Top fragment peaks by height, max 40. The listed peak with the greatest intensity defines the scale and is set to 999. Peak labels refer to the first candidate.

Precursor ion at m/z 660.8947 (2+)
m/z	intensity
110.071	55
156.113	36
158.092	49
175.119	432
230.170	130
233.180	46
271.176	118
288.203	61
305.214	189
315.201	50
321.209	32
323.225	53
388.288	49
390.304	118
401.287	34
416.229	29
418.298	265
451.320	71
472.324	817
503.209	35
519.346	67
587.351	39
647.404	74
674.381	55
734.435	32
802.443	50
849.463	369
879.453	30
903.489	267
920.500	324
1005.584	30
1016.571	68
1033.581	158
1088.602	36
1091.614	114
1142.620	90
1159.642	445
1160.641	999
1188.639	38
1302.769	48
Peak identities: 175.119 [y1 +R], 288.203 [y2 +L], 401.287 [y3 +I], 472.324 [y4 +A], 587.351 [y5 +N[+0.9840]], 674.381 [y6 +S], 802.443 [y7 +Q], 903.489 [y8 +T], 418.298 [b1 +[+304.2071]-I], 519.346 [b2 +T], 647.404 [b3 +Q], 734.435 [b4 +S], 849.463 [b5 +N[+0.9840]], 920.500 [b6 +A], 1033.581 [b7 +I], 158.092 [y1-NH3], 271.176 [y2-NH3], 390.304 [a1], 1005.584 [a7], 305.214 [cleaved tag]
Putative IDs: {"[+304.2071]-ITQSN[+0.9840]AILR": "very strong"}
Modifications: a TMTpro tag on the N-terminus and deamidation on N5; Formula: C51[13C]7H102N14[15N]2O18; Theoretical neutral mass: 1319.7734 Da; Error: +1.1 ppm; Share of listed intensity explained: 59%; Neutral mass: 1319.775 Da

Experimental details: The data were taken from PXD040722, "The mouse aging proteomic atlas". Taxonomy: Mus musculus. Sample conditions: strain: C57BL/6J; genotype: wild type; mixed in run: ages 6, 15, 24 and 30 months. Proteins were proteolysed with trypsin. Acquisition instrument: Orbitrap Fusion Lumos.